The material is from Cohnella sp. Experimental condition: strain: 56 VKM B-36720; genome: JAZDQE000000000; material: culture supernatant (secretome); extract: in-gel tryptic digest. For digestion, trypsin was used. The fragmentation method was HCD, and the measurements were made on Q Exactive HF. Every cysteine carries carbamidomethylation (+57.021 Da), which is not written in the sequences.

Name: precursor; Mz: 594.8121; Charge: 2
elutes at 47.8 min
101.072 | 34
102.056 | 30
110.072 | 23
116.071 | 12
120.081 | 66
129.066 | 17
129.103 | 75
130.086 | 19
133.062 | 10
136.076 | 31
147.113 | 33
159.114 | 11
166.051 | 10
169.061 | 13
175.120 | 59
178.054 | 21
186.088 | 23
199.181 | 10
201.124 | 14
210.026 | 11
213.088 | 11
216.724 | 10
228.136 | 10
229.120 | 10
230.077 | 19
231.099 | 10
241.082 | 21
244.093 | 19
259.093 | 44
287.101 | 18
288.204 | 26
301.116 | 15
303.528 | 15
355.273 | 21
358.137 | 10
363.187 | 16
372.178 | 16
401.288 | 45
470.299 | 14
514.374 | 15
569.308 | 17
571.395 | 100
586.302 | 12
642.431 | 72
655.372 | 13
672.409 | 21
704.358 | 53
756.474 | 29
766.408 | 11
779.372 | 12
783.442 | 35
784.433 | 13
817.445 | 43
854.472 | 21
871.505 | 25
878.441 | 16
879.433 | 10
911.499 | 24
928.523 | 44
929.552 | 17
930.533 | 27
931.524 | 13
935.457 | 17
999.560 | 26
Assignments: 102.06 = Imm-E, 116.07 = a1, 129.10 = y1-18, 130.09 = y1-17, 147.11 = y1, 231.10 = a2, 241.08 = b2-18, 259.09 = b2, 363.19 = y3, 372.18 = b3, 586.30 = p-17^2, 704.36 = y6, 817.45 = y7, 930.53 = y8
Putative peptide: [+42.0106]-TDLINNISEK
Estimated probability: 0.80
Other candidates: none of these (prob. 0.20)